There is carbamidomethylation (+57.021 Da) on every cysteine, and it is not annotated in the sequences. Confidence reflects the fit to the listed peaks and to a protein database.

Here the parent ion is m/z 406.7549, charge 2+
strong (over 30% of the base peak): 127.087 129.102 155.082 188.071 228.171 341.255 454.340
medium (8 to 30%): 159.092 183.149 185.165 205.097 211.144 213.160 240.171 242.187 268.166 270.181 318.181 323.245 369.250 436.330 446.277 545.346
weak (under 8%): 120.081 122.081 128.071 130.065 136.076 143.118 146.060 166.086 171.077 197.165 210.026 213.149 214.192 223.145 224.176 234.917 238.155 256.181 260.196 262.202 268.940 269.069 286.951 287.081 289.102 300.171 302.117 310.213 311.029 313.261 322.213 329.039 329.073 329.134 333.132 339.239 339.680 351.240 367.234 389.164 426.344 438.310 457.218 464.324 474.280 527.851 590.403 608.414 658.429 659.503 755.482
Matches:
1. GPIVKIW	99%
Elemental formula: C41H65N9O8
Calculated mass: 811.4956 Da
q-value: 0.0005
From protein: U3 small nucleolar RNA-associated protein 15 homolog (CELE_Y23H5B.5, Q9N477)
Protein positions: 239-245
Species: Caenorhabditis elegans
Neutral mass: 811.495 Da
Termini: one end was not made by the enzyme
Explained peaks:
  127.087 a2
  155.082 b2
  341.255 int(IVK)
  454.340 int(IVKI)
  318.181 y2
  205.097 y1
  446.277 y3
  545.346 y4
  240.171 a3
  268.166 b3
  159.092 imm W
  339.239 a4
  367.234 b4
  658.429 y5
  755.482 y6
  310.213 int(PIV)
  590.403 b6-H2O
  300.171 y2-H2O
  438.310 int(PIVK)
  608.414 b6

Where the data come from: The sample was taken from Caenorhabditis elegans. Recorded for this sample: strain: syp-4::ha(ie29); gfp::cosa-1(meIs8); genotype: HA-tagged SYP-4, GFP-tagged COSA-1; material: meiotic nuclei from germline; time: young adult (48 hours after L1); medium: peptone-enriched nematode growth medium with E. coli OP50; treatment: bait: anti-HA antibody (SYP-4::HA); extract: anti-HA immunoprecipitation, in-gel digestion. Peptides were produced with chymotrypsin as the protease.